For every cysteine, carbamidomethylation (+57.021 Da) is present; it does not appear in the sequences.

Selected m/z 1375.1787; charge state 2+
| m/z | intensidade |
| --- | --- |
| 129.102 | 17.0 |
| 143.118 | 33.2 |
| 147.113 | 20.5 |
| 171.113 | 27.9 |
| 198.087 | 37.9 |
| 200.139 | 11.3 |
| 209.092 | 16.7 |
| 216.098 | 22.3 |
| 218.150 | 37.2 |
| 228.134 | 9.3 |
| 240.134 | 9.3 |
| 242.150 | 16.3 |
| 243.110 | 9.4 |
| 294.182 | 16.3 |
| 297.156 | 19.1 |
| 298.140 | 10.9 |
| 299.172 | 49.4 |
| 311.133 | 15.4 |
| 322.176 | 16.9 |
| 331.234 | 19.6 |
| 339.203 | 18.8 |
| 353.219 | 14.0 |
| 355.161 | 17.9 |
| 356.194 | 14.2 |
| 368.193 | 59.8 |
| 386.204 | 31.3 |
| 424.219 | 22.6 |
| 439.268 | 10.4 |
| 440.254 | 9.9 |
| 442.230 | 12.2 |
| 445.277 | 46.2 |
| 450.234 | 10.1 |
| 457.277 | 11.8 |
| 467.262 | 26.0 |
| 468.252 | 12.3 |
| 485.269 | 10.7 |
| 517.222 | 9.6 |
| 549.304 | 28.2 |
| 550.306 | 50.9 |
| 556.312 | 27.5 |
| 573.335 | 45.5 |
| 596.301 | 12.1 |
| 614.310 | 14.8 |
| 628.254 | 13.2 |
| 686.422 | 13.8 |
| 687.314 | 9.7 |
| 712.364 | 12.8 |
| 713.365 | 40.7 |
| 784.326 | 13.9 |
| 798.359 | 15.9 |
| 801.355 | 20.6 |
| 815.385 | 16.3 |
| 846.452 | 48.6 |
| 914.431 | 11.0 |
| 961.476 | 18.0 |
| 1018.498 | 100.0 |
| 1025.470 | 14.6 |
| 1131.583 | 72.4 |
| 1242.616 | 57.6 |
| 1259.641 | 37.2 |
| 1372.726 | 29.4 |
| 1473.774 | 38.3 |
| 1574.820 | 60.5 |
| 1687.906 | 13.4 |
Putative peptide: GIQSVENSCSITTLQLGDCIQNIAK
Reliability: 99%
Chemical formula: C113H193N33O42S2
Precursor error: +0.2 ppm
Share of listed intensity explained: 71%
Order not fixed by the main ion series: G1-I2, N7-S8, C9-S10
Annotation:
129.102  y1-H2O
143.118  a2
147.113  y1
171.113  b2
198.087  int. QS-H2O
200.139  y2-H2O
216.098  int. QS
218.150  y2
228.134  int. NI
242.150  int. IQ
243.110  int. QN
299.172  b3
331.234  y3
356.194  int. IQN
368.193  b4-H2O
386.204  b4
445.277  y4
457.277  a5
467.262  b5-H2O
485.269  b5
556.312  y5-NH3
573.335  y5
596.301  b6-H2O
614.310  b6
686.422  y6
798.359  b8-NH3
815.385  b8
846.452  y7
961.476  y8
1018.498  y9
1131.583  y10
1242.616  y11-NH3
1259.641  y11
1372.726  y12
1473.774  y13
1574.820  y14
1687.906  y15

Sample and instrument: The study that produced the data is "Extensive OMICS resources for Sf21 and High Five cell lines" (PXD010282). The study's record names Spodoptera frugiperda and Trichoplusia ni. Digest: trypsin. Charge deconvolution was applied to those fragments whose charge was readable.